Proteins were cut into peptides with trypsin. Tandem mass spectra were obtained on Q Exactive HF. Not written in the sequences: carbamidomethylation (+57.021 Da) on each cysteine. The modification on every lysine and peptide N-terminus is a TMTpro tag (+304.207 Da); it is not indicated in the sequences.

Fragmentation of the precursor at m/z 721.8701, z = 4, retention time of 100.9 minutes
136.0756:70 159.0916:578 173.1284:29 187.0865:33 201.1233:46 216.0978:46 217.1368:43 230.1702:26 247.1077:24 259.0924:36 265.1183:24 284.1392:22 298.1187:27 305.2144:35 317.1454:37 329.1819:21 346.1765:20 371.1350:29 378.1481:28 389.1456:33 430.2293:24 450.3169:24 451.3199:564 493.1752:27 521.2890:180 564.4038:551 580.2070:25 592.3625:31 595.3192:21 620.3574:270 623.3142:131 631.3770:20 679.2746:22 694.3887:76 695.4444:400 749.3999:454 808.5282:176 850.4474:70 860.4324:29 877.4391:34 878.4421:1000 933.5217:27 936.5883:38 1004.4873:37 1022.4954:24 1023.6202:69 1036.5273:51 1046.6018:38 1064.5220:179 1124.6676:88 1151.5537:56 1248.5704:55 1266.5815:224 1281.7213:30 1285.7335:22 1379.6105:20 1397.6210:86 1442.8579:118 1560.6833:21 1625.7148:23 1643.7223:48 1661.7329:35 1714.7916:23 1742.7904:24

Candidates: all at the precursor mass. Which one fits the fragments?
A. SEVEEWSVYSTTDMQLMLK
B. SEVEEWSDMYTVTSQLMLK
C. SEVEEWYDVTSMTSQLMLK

SEVEEWSDMYTVTSQLMLK, candidate B. The b and y ion matches total 11 for A, 17 for B and 12 for C.

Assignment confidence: very high
Peak labels: [(136.0756, "imm(Y)"), (159.0916, "imm(W)"), (173.1284, "int. TV-CO"), (201.1233, "int. TV"), (216.0978, "int. SQ"), (247.1077, "int. YT-H2O"), (259.0924, "int. EE"), (265.1183, "int. YT"), (305.2144, "whole tag"), (317.1454, "int. TSQ"), (329.1819, "int. SQL"), (371.1350, "int. WSD-H2O"), (389.1456, "int. WSD"), (430.2293, "int. TSQL"), (451.3199, "y1"), (521.2890, "b2"), (564.4038, "y2"), (592.3625, "a3"), (620.3574, "b3"), (695.4444, "y3"), (749.3999, "b4"), (808.5282, "y4"), (850.4474, "a5"), (860.4324, "b5-H2O"), (878.4421, "b5"), (936.5883, "y5"), (1023.6202, "y6"), (1036.5273, "a6"), (1064.5220, "b6"), (1124.6676, "y7"), (1151.5537, "b7"), (1248.5704, "b8-H2O"), (1266.5815, "b8"), (1379.6105, "b9-H2O"), (1397.6210, "b9"), (1560.6833, "b10"), (1643.7223, "b11-H2O"), (1661.7329, "b11"), (1742.7904, "b12-H2O")]